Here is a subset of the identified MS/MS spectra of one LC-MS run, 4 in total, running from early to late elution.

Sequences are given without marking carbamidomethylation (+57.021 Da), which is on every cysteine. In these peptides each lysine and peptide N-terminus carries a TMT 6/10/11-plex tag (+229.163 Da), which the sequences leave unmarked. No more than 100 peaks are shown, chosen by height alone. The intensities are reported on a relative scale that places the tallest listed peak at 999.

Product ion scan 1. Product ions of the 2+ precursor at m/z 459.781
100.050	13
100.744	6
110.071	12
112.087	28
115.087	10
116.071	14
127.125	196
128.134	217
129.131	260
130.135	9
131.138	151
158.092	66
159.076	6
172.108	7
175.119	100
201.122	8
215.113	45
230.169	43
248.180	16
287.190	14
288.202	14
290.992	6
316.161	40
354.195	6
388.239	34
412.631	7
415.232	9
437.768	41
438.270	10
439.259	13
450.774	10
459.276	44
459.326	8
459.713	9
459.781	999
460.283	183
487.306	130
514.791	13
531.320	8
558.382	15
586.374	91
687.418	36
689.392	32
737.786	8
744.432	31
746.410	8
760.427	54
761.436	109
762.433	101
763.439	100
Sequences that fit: {"GTVVTGR": 0.99}
Observed mass: 917.547 Da
Residues whose order the peaks leave open: none
Ion assignments: R-NH3 immonium 112.087; reporter 127.125; reporter 128.134; reporter 129.131; reporter 130.135; reporter 131.138; y(1)-NH3 158.092; internal-TG 159.076; y(1) 175.119; internal-TV 201.122; y(2)-NH3 215.113; cleaved tag 230.169; b(1) 287.190; y(3)-NH3 316.161; b(2) 388.239; y(4)-NH3 415.232; parent-H2O^2 450.774; parent^2 459.781; parent^2 M+1 460.283; b(3) 487.306; y(5) 531.320; a(4) 558.382; b(4) 586.374; b(5) 687.418; b(6) 744.432

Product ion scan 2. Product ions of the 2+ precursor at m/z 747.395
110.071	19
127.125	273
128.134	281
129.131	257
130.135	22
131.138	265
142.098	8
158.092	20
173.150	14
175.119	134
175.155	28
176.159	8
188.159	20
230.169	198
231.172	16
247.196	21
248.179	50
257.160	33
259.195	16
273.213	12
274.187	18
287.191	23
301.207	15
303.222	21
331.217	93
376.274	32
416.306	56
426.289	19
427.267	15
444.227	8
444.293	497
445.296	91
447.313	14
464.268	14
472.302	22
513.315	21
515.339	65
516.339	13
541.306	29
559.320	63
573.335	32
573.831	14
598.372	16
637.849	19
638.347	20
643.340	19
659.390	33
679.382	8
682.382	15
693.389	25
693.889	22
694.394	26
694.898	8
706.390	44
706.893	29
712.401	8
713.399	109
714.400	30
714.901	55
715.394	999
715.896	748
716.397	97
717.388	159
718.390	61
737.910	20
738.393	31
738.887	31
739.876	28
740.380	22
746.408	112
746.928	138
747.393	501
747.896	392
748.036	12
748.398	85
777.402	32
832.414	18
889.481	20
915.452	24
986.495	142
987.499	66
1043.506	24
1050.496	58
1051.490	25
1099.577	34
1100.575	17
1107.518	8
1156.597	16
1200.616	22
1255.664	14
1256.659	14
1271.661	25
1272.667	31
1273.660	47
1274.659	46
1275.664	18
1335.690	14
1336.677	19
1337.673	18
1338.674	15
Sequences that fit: {"TIAM[Oxidation]DGTDGLVR": 0.99}
Protein match: ATP synthase subunit beta (atpD, A0A3T1CKB5)
Observed mass: 1492.775 Da
Residues whose order the peaks leave open: I2-A3, G6-T7
Ion assignments: reporter 127.125; reporter 128.134; reporter 129.131; reporter 130.135; reporter 131.138; y(1)-NH3 158.092; y(1) 175.119; cleaved tag 230.169; cleaved tag M+1 231.172; y(2)-NH3 257.160; y(2) 274.187; a(1) 303.222; b(1) 331.217; a(2) 416.306; b(2)-H2O 426.289; y(4)-NH3 427.267; y(4) 444.293; y(4) M+1 445.296; b(3) 515.339; b(3) M+1 516.339; y(5)-H2O 541.306; y(5) 559.320; b(4)-CH4SO 598.372; y(6)-NH3 643.340; b(5)-CH4SO 713.399; b(5)-CH4SO M+1 714.400; parent-CH4SO^2 715.394; parent-CH4SO^2 M+1 715.896; parent-CH4SO^2 M+2 716.397; y(7) 717.388; y(7) M+1 718.390; parent-H2O^2 738.393; parent-NH3^2 738.887; parent^2 747.393; parent^2 M+1 747.896; parent^2 M+2 748.398; b(5) 777.402; y(8) 832.414; y(9)-CH4SO 915.452; y(10)-CH4SO 986.495; y(10)-CH4SO M+1 987.499; b(8) 1050.496; y(11)-CH4SO 1099.577; y(11)-CH4SO M+1 1100.575; b(9) 1107.518; b(10)-CH4SO 1156.597; b(11)-CH4SO 1255.664; b(11)-CH4SO M+1 1256.659

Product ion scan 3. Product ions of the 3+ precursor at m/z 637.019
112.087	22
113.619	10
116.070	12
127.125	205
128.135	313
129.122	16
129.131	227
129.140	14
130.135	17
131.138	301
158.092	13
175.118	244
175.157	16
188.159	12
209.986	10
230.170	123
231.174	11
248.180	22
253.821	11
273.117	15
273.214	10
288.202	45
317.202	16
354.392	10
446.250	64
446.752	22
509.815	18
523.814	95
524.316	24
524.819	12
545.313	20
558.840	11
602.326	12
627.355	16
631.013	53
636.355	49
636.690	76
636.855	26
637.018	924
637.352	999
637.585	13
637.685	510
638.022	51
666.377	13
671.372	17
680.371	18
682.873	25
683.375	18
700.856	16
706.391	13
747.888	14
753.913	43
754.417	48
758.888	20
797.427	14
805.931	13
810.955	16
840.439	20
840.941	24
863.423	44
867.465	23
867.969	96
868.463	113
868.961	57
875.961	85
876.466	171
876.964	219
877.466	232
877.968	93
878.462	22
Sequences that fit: {"SVEGSKPESFIDR": 0.98}
Protein match: Gamma-glutamyl phosphate reductase (proA, A0A5P6ND61)
Observed mass: 1908.035 Da
Residues whose order the peaks leave open: V2-E3, S5-K6, P7-S9, I11-D12
Ion assignments: R-NH3 immonium 112.087; reporter 127.125; reporter 128.135; reporter 129.131; reporter 129.140; reporter 130.135; reporter 131.138; y(1)-NH3 158.092; y(1) 175.118; cleaved tag 230.170; cleaved tag M+1 231.174; y(2)-NH3 273.117; b(1) 317.202; b(6)^2 523.814; b(6)^2 M+1 524.316; b(6)^2 M+2 524.819; b(3) 545.313; b(4) 602.326; parent-H2O^3 631.013; parent^3 637.018; parent^3 M+1 637.352; parent^3 M+2 637.685; parent^3 M+3 638.022; b(9)-H2O^2 671.372; b(9)^2 680.371; y(10)^2 682.873; y(10)^2 M+1 683.375; b(10)^2 753.913; b(10)^2 M+1 754.417; y(7) 863.423; b(12)^2 867.969

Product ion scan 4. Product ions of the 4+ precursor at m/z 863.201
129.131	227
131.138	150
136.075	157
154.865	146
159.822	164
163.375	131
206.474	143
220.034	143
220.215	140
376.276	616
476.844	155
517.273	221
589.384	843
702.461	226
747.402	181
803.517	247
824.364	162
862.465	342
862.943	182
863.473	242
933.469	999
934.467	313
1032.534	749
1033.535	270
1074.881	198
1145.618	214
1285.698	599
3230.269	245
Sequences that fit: {"TTDVTGEVILPEGTEM[Oxidation]VM[Oxidation]PGDNVTINVK": 0.85}
Observed mass: 3448.775 Da
Residues whose order the peaks leave open: T1-T5, G6-E7, L10-V23, N26-V27
Ion assignments: reporter 129.131; reporter 131.138; y(1) 376.276; y(3) 589.384; y(4) 702.461; b(5) 747.402; y(5) 803.517; b(7) 933.469; b(7) M+1 934.467; b(8) 1032.534; b(8) M+1 1033.535; b(9) 1145.618

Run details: Sample organism: Qipengyuania flava. The study asks how the cold-seep bacterium Erythrobacter flavus 21-3, which lacks the Sox complex, oxidises thiosulfate and makes zero-valent sulfur. TMT proteomics compared cells grown in 2216E medium with or without 40 mM thiosulfate, harvested at 18 h and 36 h, in three biological replicates. Candidate genes were then tested with knockout mutants. Sample details: strain: 21-3; genome: CP032228; material: cells; genotype: wild type; medium: 2216E marine broth in artificial seawater. Protein cleavage by trypsin. Acquisition details: instrument Q Exactive Plus, fragmentation HCD.